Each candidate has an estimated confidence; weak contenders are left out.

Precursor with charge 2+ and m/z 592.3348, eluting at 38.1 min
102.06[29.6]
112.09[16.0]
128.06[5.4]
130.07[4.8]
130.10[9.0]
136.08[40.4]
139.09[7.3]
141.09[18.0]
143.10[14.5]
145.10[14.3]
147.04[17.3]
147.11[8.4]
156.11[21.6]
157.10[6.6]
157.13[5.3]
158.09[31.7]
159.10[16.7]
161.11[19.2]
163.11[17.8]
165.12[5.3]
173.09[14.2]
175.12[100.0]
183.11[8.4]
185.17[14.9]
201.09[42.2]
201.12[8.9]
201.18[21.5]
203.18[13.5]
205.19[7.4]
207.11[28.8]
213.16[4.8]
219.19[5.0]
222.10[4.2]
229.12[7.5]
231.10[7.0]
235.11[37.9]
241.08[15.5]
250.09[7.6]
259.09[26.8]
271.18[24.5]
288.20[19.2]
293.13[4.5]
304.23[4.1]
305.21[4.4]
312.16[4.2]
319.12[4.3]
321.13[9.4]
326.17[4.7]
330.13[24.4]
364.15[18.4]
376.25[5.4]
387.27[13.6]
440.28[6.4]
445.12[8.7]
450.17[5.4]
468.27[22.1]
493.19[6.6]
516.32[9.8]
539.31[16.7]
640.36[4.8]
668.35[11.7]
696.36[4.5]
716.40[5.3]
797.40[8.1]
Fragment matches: {"175.12": "y1+", "288.20": "y2+", "387.27": "y3+", "516.32": "y4+", "716.40": "y6+", "468.27": "b1+", "539.31": "b2+", "668.35": "b3+", "797.40": "b4+", "158.09": "y1-NH3+", "271.18": "y2-NH3+", "440.28": "a1+", "640.36": "a3+", "330.13": "internal AEE", "102.06": "imm E", "112.09": "imm R-NH3", "136.08": "imm Y", "305.21": "tag ion"}
Likeliest peptide: (itraq8)-YAEEVIR
How sure: 0.99
Chemical formula: C46[13C]7H86N13[15N]O16 | Intensity explained: 41% | Protein match: Haloacid dehalogenase like hydrolase domain containing 5 (Hdhd5, D3ZQB6) | Residues: 328-334 | Measured neutral mass: 1182.655 Da

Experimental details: Organism of origin: Rattus rattus. Peptides were produced with trypsin as the protease. The instrument in this experiment was LTQ Orbitrap Velos; ions were fragmented by HCD.